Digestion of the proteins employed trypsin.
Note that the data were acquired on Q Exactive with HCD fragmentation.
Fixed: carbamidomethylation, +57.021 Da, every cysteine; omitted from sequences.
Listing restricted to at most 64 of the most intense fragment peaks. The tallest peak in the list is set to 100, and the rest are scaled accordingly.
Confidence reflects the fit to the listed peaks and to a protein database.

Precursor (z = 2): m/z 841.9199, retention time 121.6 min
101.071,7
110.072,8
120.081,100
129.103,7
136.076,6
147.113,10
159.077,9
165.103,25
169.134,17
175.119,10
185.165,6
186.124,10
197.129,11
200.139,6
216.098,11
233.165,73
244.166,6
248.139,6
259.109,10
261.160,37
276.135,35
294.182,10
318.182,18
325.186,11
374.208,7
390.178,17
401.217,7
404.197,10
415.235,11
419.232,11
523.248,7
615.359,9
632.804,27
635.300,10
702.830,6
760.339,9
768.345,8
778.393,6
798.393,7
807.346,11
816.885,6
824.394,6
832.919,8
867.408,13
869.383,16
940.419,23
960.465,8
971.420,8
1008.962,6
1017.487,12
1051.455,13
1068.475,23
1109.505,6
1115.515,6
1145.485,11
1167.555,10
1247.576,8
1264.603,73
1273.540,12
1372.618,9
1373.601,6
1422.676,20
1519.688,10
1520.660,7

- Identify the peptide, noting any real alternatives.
  - FIGTPVQATNMNDFK [very likely, 90%]

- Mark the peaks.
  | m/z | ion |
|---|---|
| 120.08 | Imm-F |
| 1264.60 | y11 |
| 233.17 | a2 |
| 261.16 | b2 |
| 632.80 | y11²⁺ |
| 940.42 | y8 |
| 1068.48 | y9 |
| 1422.68 | y13 |
| 318.18 | b3 |
| 169.13 | int(PV-CO) |
| 869.38 | y7 |
| 1051.46 | y9-NH3 |
| 325.19 | int(PVQ) |
| 419.23 | b4 |
| 216.10 | int(TN) |
| 197.13 | int(PV) |
| 147.11 | y1 |
| 294.18 | y2 |
| 1519.69 | b14-NH3 |
| 1167.56 | y10 |
| 159.08 | int(GT) |
| 615.36 | b6 |
| 1372.62 | b13-NH3 |
| 832.92 | p-H2O²⁺ |
| 768.35 | y6 |
| 1247.58 | y11-NH3 |
| 101.07 | Imm-Q |
| 129.10 | y1-H2O |
| 401.22 | b4-H2O |
| 523.25 | y4 |
| 702.83 | y13-H2O²⁺ |